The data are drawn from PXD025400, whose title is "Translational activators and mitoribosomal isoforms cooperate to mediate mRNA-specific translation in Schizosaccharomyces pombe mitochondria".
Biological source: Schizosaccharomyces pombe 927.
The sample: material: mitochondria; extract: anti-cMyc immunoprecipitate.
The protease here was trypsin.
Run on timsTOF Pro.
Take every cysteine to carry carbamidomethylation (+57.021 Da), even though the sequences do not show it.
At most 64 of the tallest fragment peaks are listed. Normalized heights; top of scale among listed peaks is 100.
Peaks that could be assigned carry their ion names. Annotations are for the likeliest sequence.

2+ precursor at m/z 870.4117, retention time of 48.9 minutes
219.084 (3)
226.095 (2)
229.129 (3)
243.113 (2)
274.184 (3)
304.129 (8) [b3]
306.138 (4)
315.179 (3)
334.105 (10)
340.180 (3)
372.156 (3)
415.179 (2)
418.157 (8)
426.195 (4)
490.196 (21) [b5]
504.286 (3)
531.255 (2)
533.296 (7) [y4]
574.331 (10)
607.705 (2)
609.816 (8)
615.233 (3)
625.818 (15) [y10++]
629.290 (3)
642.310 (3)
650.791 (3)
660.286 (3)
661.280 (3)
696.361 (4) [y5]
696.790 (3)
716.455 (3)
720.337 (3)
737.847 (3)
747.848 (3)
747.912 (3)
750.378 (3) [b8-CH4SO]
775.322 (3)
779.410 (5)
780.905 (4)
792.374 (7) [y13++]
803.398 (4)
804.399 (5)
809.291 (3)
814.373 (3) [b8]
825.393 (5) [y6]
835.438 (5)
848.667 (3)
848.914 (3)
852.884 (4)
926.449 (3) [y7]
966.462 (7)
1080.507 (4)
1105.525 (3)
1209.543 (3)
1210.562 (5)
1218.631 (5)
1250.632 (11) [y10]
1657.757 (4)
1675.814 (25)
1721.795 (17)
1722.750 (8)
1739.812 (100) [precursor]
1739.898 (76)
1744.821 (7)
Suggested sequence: GVM[Oxidation]ADPNLTEYEKEK
How sure: confident
Other possibilities: none in contention
Modified residues: oxidation on M3; Calculated monoisotopic mass: 1738.8084 Da; Precursor error: +0.3 ppm; Matched intensity: 37%; Bond coverage: 7 of 14; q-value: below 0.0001; Protein: Heat shock protein 60, mitochondrial (hsp60, Q09864); Residues: 382-396; Organism: Schizosaccharomyces pombe; Neutral mass: 1738.809 Da; Residues whose order the peaks leave open: G1-V2, A4-D5, P6-L8, E12-K15